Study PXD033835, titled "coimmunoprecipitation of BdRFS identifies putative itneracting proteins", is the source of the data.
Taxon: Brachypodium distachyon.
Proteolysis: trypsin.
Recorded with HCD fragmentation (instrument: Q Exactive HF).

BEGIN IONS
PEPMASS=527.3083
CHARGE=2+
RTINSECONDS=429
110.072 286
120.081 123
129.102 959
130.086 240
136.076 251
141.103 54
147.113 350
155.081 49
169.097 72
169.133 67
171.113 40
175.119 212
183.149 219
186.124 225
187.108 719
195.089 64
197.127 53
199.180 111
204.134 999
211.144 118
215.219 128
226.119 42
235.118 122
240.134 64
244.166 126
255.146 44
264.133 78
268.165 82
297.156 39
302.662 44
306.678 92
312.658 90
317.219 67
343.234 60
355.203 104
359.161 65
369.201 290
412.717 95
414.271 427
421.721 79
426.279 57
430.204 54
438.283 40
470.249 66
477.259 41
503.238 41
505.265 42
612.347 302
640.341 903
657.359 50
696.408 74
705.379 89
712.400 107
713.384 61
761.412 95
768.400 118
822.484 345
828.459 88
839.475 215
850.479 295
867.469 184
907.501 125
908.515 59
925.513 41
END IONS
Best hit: SDRAPIPIGK
P(correct): 0.99
Modified residues: none
Formula: C46H80N14O14
Monoisotopic mass: 1052.5978 Da
Mass error: +4.0 ppm
Protein: glutamate synthase (ferredoxin) (LOC100827937, I1GRK9)
Position in protein: 935-944
Protein's organism: Brachypodium distachyon
Neutral mass: 1052.602 Da
Stretches of unproven order: S1-D2, R3-A4
Ions assigned:
129.10	y1-H2O
130.09	y1-NH3
141.10	AP-CO internal
147.11	y1
169.10	AP internal
171.11	IG internal
183.15	PI-CO internal
186.12	y2-H2O
187.11	y2-NH3
204.13	y2
211.14	PI internal
264.13	b5++
268.17	PIG internal
317.22	y3
369.20	b7++
414.27	y4
426.28	y8++
430.20	b4
438.28	RAPI internal
612.35	a6
640.34	b6
822.48	a8
850.48	b8
907.50	b9